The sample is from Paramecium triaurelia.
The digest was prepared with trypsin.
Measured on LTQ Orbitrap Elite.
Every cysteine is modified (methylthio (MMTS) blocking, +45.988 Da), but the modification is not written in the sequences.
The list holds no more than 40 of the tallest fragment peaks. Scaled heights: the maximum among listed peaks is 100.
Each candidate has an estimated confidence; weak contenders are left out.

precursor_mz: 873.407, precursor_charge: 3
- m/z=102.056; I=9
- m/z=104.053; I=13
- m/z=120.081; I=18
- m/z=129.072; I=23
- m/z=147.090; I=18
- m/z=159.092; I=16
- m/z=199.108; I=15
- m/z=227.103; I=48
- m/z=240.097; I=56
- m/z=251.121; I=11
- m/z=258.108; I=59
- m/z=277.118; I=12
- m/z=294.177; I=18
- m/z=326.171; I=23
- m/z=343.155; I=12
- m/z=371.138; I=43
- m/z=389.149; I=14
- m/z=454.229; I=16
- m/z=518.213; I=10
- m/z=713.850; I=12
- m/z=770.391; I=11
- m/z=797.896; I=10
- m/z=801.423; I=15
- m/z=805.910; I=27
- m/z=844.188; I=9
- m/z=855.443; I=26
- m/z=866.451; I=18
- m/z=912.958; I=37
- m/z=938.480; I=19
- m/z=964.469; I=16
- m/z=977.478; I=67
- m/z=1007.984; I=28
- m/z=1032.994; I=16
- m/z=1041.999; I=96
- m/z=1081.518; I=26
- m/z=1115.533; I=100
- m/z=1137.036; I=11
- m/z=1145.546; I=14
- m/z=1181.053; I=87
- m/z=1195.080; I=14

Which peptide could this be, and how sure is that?
EQMFEEDVALRPEYAWSGWFK
Match probability: 99%

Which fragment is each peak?
m/z 1115.533: y18²⁺
m/z 1041.999: y17²⁺
m/z 1181.053: y19²⁺
m/z 977.478: y16²⁺
m/z 258.108: b2
m/z 240.097: b2-H2O
m/z 227.103: internal-PE
m/z 371.138: b3-H2O
m/z 912.958: y15²⁺
m/z 805.910: y13²⁺
m/z 855.443: y14²⁺
m/z 294.177: y2
m/z 120.081: immonium F
m/z 159.092: immonium W
m/z 1032.994: y17-H2O²⁺
m/z 199.108: internal-PE-CO
m/z 389.149: b3
m/z 104.053: immonium M
m/z 713.850: y11²⁺
m/z 277.118: internal-FE
m/z 770.391: y12²⁺
m/z 102.056: a1

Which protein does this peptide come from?
Uncharacterized protein (POCTA_138.1.T0090058, A0A8S1SCR8, Paramecium octaurelia), residues 4772 to 4792.

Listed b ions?
b2 and b3.

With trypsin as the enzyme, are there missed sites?
Count: 0.

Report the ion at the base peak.
m/z 1115.533: y18²⁺, the last 18 residues (FEEDVALRPEYAWSGWFK), charge 2+.